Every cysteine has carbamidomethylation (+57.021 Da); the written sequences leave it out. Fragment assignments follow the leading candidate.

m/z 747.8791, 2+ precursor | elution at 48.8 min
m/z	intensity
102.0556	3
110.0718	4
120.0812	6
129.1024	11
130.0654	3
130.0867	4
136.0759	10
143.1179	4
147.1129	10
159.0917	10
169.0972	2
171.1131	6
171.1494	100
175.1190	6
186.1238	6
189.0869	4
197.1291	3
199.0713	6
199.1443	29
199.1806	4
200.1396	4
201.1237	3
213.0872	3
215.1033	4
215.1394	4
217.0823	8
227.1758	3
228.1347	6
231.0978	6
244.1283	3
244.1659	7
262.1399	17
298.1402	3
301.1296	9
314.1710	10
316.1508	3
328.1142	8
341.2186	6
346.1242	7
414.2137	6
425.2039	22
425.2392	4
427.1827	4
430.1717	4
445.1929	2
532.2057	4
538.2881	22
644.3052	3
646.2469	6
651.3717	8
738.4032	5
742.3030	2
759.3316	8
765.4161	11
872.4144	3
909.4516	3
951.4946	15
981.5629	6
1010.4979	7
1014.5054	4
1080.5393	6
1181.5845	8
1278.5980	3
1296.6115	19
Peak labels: 147.11 (y1 +K), 262.14 (y2 +D), 425.20 (y3 +Y), 538.29 (y4 +L), 651.37 (y5 +I), 765.42 (y6 +N), 951.49 (y7 +W), 1080.54 (y8 +E), 1181.58 (y9 +T), 1296.61 (y10 +D), 199.14 (b2 +VV), 314.17 (b3 +D), 129.10 (y1-H2O), 130.09 (y1-NH3), 244.13 (y2-H2O), 1278.60 (y10-H2O), 171.15 (a2), 189.09 (int. DT-CO), 199.07 (int. DT-H2O), 199.18 (int. IL-CO), 200.14 (int. NI-CO), 213.09 (int. TE-H2O), 215.10 (int. VD), 217.08 (int. DT), 227.18 (int. IL), 228.13 (int. NI), 231.10 (int. TE), 298.14 (int. VDT-H2O), 301.13 (int. WN), 316.15 (int. VDT), 328.11 (int. DTE-H2O), 341.22 (int. NIL), 346.12 (int. DTE), 414.21 (int. WNI), 430.17 (int. EWN), 445.19 (int. VDTE), 532.21 (int. DTEW), 102.06 (imm. E), 136.08 (imm. Y), 159.09 (imm. W)
Potential peptides:
* VVDTEWNILYDK: high
Chemical formula: C69H103N15O22
Error: +2.3 ppm
Intensity explained: 79%
Bond coverage: 10 of 11
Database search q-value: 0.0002
Precursor neutral mass: 1493.744 Da

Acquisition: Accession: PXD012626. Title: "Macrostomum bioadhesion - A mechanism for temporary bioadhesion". Material from Macrostomum lignano was analysed. Recorded for this sample: strain: DV1; material: tail tissue; extract: deglycosylated. The digest was prepared with trypsin. Data were collected with HCD fragmentation on Q Exactive.